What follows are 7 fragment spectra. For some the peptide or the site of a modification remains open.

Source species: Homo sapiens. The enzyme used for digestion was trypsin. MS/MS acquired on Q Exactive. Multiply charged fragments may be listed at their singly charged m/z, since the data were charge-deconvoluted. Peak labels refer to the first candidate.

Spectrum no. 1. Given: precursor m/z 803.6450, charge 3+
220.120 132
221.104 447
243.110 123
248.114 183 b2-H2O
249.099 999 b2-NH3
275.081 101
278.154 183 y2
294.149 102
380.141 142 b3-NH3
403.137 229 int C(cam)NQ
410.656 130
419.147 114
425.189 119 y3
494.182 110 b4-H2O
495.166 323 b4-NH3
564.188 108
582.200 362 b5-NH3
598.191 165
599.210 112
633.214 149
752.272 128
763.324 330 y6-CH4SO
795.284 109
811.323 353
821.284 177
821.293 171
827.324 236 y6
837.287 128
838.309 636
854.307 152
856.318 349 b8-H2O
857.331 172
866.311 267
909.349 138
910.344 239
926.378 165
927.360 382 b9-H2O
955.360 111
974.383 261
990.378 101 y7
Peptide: QHMDSSTSAASSS(fo)NYC(cam)NQM(ox)MK, probability 0.10; QHMDSST(fo)SAASSSNYC(cam)NQMM(ox)K, probability 0.05; QHMDSSTSAAS(fo)SSNYC(cam)NQM(ox)MK, probability 0.05; QHMDSSTSAASS(fo)SNYC(cam)NQM(ox)MK, probability 0.05

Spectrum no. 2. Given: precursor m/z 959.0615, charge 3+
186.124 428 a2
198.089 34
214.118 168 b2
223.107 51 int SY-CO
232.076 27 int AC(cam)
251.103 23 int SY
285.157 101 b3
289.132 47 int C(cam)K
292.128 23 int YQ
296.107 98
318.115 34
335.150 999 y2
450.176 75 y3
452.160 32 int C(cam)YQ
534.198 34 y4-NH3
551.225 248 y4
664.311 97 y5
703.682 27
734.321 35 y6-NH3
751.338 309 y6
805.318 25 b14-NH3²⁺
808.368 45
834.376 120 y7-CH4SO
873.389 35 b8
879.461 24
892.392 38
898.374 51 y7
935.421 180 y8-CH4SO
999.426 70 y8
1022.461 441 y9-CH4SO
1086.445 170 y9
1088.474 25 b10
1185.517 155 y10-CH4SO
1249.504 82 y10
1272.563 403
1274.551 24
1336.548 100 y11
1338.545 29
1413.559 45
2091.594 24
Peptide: NVAC(cam)KN(deam)GQTNC(cam)YQSYSTM(ox)SITDC(cam)R, probability 0.85; NVAC(cam)KNGQ(deam)TNC(cam)YQSYSTM(ox)SITDC(cam)R, probability 0.05
Bond coverage: 14 of 23 | Order not shown by the fragments: N1-V2, C4-Q8, T9-N10, C11-Q13, C23-R24

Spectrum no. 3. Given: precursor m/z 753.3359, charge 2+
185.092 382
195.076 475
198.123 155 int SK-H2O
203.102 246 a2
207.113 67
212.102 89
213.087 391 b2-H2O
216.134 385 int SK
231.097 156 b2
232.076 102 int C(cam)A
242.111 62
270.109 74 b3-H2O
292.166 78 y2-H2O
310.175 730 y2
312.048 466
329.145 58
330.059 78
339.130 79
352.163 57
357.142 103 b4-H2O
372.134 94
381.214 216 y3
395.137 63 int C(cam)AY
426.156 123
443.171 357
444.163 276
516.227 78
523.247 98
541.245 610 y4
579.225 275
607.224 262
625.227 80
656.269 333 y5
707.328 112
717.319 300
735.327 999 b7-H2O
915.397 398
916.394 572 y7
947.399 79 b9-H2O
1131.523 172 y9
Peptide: ETGSSKYPN(deam)C(cam)AYK, probability 0.95
Bond coverage: 7 of 12 | Order not shown by the fragments: E1-T2, G3-S4, S5-K6, Y7-P8, Y12-K13

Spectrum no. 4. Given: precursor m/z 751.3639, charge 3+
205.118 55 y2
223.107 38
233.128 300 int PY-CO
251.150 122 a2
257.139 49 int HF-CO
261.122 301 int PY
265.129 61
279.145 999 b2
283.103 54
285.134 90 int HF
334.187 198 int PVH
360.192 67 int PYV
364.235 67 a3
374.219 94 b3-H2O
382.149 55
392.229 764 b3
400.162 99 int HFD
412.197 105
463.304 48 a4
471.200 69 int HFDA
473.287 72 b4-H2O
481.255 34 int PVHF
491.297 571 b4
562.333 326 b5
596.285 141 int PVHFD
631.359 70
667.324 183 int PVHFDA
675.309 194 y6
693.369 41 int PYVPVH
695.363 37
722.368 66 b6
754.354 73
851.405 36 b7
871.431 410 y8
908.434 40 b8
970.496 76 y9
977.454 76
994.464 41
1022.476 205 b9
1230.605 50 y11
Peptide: (fo)-HIIVAC(cam)EGNPYVPVHFDASV, probability 0.90
Bond coverage: 12 of 19 | Order not shown by the fragments: H1-I2, P10-Y11, P13-V14, H15-A18, S19-V20

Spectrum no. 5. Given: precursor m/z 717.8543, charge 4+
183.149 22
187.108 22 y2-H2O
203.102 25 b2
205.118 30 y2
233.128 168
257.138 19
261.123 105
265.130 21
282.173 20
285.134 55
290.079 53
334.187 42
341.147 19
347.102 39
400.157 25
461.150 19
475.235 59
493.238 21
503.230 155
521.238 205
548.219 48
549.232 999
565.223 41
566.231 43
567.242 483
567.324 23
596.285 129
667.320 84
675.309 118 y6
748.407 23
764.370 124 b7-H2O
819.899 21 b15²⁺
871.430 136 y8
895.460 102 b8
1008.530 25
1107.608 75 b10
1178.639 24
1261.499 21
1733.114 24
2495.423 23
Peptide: TTQAN(deam)KHIIVAC(cam)EGNPYVPVHFDASV, probability 0.70; TTQ(deam)ANKHIIVAC(cam)EGNPYVPVHFDASV, probability 0.20

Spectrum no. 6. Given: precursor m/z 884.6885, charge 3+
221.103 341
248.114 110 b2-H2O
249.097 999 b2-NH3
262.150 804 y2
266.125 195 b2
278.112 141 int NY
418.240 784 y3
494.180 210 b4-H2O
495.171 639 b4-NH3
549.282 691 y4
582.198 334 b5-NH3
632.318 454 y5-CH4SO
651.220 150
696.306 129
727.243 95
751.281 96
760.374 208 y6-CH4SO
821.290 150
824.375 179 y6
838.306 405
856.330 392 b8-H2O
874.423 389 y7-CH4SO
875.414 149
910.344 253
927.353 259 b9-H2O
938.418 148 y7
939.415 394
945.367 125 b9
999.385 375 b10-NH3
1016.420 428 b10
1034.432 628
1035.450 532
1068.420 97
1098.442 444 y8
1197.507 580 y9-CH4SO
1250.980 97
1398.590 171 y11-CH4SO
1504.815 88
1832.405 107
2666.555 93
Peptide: QHMDSSTSAASSSNYC(cam)NQM(ox)MK(fo)SR, probability 0.40

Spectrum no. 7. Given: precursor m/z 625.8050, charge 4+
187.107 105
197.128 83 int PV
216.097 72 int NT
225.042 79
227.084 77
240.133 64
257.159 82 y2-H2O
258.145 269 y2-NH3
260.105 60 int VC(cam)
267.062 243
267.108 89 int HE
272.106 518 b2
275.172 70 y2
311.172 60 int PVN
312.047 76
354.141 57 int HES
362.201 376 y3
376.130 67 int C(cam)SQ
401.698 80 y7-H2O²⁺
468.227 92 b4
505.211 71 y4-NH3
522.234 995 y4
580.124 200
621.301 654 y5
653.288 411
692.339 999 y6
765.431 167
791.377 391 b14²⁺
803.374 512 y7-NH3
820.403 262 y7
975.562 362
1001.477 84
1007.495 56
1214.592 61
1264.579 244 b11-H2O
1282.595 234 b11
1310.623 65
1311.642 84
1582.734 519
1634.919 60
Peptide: C(pyrocam)KPVNTFVHESLADVQAVC(cam)SQK, probability 0.40